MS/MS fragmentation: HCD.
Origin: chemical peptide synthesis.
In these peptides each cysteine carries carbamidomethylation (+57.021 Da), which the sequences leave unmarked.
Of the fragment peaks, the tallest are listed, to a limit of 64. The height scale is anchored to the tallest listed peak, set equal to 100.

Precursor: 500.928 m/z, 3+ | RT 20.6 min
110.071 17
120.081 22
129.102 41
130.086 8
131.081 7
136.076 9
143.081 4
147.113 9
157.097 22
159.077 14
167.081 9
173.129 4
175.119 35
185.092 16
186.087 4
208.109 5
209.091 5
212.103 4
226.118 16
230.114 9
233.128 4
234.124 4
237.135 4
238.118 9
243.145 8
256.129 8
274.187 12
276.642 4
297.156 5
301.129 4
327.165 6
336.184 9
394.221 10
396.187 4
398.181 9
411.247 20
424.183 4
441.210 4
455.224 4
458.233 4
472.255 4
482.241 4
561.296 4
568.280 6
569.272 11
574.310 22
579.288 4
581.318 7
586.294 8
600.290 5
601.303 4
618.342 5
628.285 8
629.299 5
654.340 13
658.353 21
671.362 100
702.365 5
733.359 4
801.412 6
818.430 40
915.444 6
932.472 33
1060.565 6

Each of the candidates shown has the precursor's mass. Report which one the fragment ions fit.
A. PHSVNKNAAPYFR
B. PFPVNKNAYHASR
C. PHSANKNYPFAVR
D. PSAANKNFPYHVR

D - PSAANKNFPYHVR.

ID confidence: 99%
Assigned peaks:
671.362	y5
818.430	y6
175.119	y1
932.472	y7
120.081	imm F
157.097	a2
574.310	y4
411.247	y3
110.071	imm H
185.092	b2
159.077	int(SA)
654.340	y5-NH3
274.187	y2
394.221	y3-NH3
136.076	imm Y
230.114	int(SAA)
238.118	b3-H2O
167.081	b2-H2O
398.181	int(PYH)
336.184	y5++
256.129	b3
243.145	int(NK)
131.081	int(SA-CO)
915.444	y7-NH3
1060.565	y8
801.412	y6-NH3
327.165	b4
702.365	y12++
276.642	b6-NH3++
458.233	y7-NH3++
212.103	int(SAA-H2O)
186.087	int(AN)
424.183	b5-NH3
441.210	b5
143.081	int(AA)
237.135	int(HV)
301.129	int(YH)